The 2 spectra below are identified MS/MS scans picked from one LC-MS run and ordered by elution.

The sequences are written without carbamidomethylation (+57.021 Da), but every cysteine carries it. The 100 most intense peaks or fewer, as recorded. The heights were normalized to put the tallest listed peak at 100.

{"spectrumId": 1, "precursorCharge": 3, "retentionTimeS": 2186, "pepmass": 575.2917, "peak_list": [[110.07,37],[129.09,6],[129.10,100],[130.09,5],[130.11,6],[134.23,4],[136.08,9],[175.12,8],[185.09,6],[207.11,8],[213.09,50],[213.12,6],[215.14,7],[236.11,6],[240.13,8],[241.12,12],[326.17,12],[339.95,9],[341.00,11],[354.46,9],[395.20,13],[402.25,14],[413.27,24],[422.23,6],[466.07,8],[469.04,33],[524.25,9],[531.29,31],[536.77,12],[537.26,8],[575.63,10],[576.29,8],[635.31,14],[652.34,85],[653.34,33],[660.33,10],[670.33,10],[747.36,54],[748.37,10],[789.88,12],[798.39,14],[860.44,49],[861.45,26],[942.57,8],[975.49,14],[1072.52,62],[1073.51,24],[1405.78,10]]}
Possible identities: {"KEASVHPDISEELNR": "99%"}
Formula: C72H118N22O27; Precursor mass error: -0.2 ppm; Explained intensity: 63%; Protein: Beta-taxilin (TXLNB, Q8N3L3); Position in protein: 47-61
Assignments: 110.07 imm(H), 175.12 y1, 185.09 int. PD-CO, 213.09 int. PD, 240.13 b2-H2O, 241.12 b2-NH3, 326.17 int. PDI, 395.20 int. ASVH, 402.25 y3, 531.29 y4, 536.77 y9++, 635.31 b6-NH3, 652.34 b6, 653.34 b6 isotope, 660.33 y5, 747.36 y6, 748.37 y6 isotope, 789.88 y14-NH3++, 798.39 y14++, 860.44 y7, 861.45 y7 isotope, 975.49 y8, 1072.52 y9

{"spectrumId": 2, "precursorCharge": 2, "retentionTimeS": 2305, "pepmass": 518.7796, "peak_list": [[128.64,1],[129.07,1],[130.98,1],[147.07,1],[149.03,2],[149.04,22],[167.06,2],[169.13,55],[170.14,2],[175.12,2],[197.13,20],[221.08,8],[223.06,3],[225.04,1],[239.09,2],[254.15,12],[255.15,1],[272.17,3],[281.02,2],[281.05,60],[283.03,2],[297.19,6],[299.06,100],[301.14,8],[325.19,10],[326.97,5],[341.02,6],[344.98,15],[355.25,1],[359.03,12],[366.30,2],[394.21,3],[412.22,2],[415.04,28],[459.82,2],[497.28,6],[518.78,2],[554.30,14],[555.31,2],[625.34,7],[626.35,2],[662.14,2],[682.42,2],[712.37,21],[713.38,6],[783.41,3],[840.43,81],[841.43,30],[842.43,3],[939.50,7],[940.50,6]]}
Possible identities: {"PVGASAGPQPR": "99%"}
Formula: C44H73N15O14; Precursor mass error: -1.4 ppm; Explained intensity: 51%; Protein: Beta-taxilin (TXLNB, Q8N3L3); Position in protein: 663-673
Assignments: 129.07 int. GA, 169.13 a2, 170.14 a2 isotope, 175.12 y1, 197.13 b2, 254.15 b3, 272.17 y2, 297.19 a4, 325.19 b4, 394.21 b5-H2O, 412.22 b5, 497.28 y4, 518.78 prec++, 554.30 y5, 555.31 y5 isotope, 625.34 y6, 626.35 y6 isotope, 712.37 y7, 713.38 y7 isotope, 783.41 y8, 840.43 y9, 841.43 y9 isotope, 842.43 y9 2nd isotope, 939.50 y10, 940.50 y10 isotope

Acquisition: The sample comes from Homo sapiens. The spectra were recorded with HCD fragmentation.